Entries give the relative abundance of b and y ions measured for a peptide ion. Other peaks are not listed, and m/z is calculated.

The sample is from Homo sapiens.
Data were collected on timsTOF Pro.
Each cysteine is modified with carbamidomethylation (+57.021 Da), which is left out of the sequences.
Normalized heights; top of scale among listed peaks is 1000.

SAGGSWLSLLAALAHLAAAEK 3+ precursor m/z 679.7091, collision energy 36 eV
BEGIN PEAKS
Peak: 273.1194 / 794 = b4
Peak: 462.2691 / 777 = y9^2+
Peak: 497.7876 / 991 = y10^2+
Peak: 589.8482 / 964 = y12^2+
Peak: 602.3508 / 625 = y6
Peak: 646.3903 / 768 = y13^2+
Peak: 689.9062 / 1000 = y14^2+
Peak: 718.3882 / 634 = b15^2+
Peak: 739.4097 / 447 = y7
Peak: 810.4468 / 696 = y8
Peak: 810.4489 / 268 = b17^2+
Peak: 839.4880 / 696 = y16^2+
Peak: 859.4308 / 625 = b9
Peak: 923.5309 / 491 = y9
Peak: 994.5680 / 777 = y10
Peak: 1065.6051 / 205 = y11
Peak: 1178.6892 / 179 = y12
END PEAKS

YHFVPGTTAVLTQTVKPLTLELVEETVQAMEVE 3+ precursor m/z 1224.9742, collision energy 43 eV
BEGIN PEAKS
Peak: 448.1979 / 689 = b3
Peak: 507.2119 / 896 = y4
Peak: 547.2664 / 529 = b4
Peak: 578.2490 / 862 = y5
Peak: 706.3076 / 563 = y6
Peak: 805.3760 / 874 = y7
Peak: 1028.0673 / 988 = b19^2+
Peak: 1084.6094 / 379 = b20^2+
Peak: 1149.1306 / 816 = b21^2+
Peak: 1164.5089 / 770 = y10
Peak: 1255.2069 / 1000 = b23^2+
END PEAKS

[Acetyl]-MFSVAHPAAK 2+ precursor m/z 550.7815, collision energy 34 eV
BEGIN PEAKS
Peak: 289.1870 / 584 = y3
Peak: 386.2398 / 532 = y4
Peak: 408.1588 / 335 = b3
Peak: 507.2272 / 445 = b4
Peak: 523.2987 / 428 = y5
Peak: 594.3358 / 341 = y6
Peak: 693.4042 / 1000 = y7
Peak: 715.3232 / 393 = b6
Peak: 780.4363 / 422 = y8
Peak: 883.4131 / 486 = b8
Peak: 927.5047 / 277 = y9
END PEAKS

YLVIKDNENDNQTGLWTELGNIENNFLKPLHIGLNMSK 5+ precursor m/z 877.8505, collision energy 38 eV
BEGIN PEAKS
Peak: 277.1547 / 640 = b2
Peak: 376.2231 / 816 = b3
Peak: 555.3104 / 1000 = y10^2+
Peak: 649.3338 / 807 = y6
Peak: 723.8466 / 658 = b12^2+
Peak: 732.4291 / 263 = b6
Peak: 774.3704 / 667 = b13^2+
Peak: 806.4556 / 553 = y14^2+
Peak: 846.4720 / 921 = b7
Peak: 863.4771 / 886 = y15^2+
Peak: 899.4767 / 351 = y8
Peak: 952.4629 / 825 = b16^2+
Peak: 975.5146 / 324 = b8
Peak: 984.5404 / 491 = y17^2+
Peak: 1002.9867 / 798 = b17^2+
Peak: 1070.0726 / 833 = y19^2+
Peak: 1126.6146 / 912 = y20^2+
Peak: 1191.1360 / 658 = y21^2+
Peak: 1241.6598 / 631 = y22^2+
Peak: 1350.7926 / 649 = y12
END PEAKS

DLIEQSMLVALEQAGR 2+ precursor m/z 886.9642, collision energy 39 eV
BEGIN PEAKS
Peak: 232.1404 / 469 = y2
Peak: 303.1775 / 203 = y3
Peak: 431.2361 / 812 = y4
Peak: 560.2787 / 773 = y5
Peak: 673.3628 / 469 = y6
Peak: 686.3356 / 828 = b6
Peak: 744.3999 / 664 = y7
Peak: 817.3760 / 781 = b7
Peak: 843.4683 / 250 = y8
Peak: 930.4601 / 281 = b8
Peak: 956.5524 / 484 = y9
Peak: 1087.5929 / 1000 = y10
Peak: 1213.6497 / 398 = b11
Peak: 1302.6835 / 406 = y12
Peak: 1431.7261 / 383 = y13
END PEAKS